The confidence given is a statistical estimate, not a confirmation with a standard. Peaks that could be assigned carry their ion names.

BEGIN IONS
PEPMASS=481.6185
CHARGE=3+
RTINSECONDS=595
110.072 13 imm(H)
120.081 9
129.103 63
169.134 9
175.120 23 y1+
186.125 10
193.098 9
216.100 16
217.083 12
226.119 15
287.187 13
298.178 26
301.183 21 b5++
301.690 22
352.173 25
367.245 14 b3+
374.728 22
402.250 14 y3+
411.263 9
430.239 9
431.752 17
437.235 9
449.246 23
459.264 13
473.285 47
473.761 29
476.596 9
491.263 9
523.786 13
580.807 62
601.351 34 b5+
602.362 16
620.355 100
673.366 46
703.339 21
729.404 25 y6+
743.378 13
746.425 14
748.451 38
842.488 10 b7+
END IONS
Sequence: RPLPHLQAQQVR, 98%
Chemical formula: C63H107N23O16
Monoisotopic mass: 1441.8266 Da
Precursor mass error: +4.9 ppm
Bonds covered: 6 of 11
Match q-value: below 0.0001

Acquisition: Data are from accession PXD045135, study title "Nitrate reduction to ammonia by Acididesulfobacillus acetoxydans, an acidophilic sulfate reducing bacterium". Organism of origin: Acididesulfobacillus acetoxydans. Recorded for this sample: strain: DSM 29876; material: cells; medium: anoxic basal medium with glycerol and yeast extract; time: mid-exponential phase; treatment: nitrate as electron acceptor (20 mM nitrate). Peptides were generated by digestion with trypsin. Precursors were fragmented using HCD; instrument: Orbitrap Exploris 480.